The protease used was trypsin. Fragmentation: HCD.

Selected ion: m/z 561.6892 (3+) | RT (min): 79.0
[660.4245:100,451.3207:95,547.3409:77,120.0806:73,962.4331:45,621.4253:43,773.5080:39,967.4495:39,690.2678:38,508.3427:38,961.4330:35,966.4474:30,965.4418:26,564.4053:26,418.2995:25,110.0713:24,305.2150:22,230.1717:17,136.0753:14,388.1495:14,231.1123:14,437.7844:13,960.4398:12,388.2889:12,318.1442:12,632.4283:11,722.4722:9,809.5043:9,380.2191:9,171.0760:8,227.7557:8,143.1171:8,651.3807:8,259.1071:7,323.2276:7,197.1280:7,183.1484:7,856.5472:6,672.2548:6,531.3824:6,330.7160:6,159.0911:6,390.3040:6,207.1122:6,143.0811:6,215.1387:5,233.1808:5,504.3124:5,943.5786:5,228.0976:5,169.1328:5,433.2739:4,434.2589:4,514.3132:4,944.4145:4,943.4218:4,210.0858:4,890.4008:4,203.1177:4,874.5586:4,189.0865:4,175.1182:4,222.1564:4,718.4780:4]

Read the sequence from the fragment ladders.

The precursor's neutral mass is 1682.046 Da, given m/z 561.6892 and charge 3+.

The y series goes from the C-terminus, and its starting value is water plus a proton (19.018):
y1 451.3207: +432.3029 = K(+304.21)
y2 564.4053: +113.0846 = L/I
y3 621.4253: +57.0200 = G
y4 722.4722: +101.0469 = T
y5 809.5043: +87.0321 = S
Delta (MH+ - last y): 873.55 = possibly H + K(+304.21), after taking off the terminal +304.21 (order not shown)

Starting from a proton (1.007), the b series reads from the N-terminus:
b1 418.2995: +417.2922 = L/I with the terminal +304.21
b2 547.3409: +129.0414 = E
b3 660.4245: +113.0836 = L/I
b4 773.5080: +113.0835 = L/I
b5 874.5586: +101.0506 = T

Match = (+304.21)-LEILTSTGIK(+304.21), mass (calc.) = 1682.048 Da. The mass differences alone cannot distinguish L from I.

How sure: 99%
Peak identities:
171.0760 internal TS-H2O
189.0865 internal TS
197.1280 internal LT-H2O
215.1387 internal LT
305.2150 tag ion
390.3040 a(1)
418.2995 b(1)
451.3207 y(1)
547.3409 b(2)
564.4053 y(2)
621.4253 y(3)
632.4283 a(3)
660.4245 b(3)
722.4722 y(4)
773.5080 b(4)
809.5043 y(5)
856.5472 b(5)-H2O
874.5586 b(5)
943.5786 b(6)-H2O